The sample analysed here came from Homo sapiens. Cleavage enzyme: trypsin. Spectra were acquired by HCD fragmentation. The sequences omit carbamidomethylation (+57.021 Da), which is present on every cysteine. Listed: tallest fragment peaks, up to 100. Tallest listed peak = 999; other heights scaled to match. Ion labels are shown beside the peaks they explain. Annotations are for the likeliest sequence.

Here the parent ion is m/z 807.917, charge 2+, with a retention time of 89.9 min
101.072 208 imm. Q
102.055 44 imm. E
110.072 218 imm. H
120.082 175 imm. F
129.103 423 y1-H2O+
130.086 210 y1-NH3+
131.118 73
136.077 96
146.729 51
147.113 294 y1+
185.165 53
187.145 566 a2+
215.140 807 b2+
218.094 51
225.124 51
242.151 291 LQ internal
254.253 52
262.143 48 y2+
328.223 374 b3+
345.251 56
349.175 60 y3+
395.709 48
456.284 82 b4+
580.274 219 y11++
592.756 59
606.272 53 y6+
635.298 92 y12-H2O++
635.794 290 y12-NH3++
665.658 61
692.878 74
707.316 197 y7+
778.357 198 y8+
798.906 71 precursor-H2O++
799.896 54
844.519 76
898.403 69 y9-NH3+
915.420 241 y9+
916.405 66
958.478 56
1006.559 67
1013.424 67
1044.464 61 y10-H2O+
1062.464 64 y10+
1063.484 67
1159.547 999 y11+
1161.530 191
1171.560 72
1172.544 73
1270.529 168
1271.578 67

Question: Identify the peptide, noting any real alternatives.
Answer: TLLQPFHATGAESDK (secure, 99%)

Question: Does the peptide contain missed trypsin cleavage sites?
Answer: The peptide contains none.

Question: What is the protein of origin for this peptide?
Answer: Ral GTPase-activating protein subunit alpha-1 (RALGAPA1, Q6GYQ0), residues 1406 to 1420.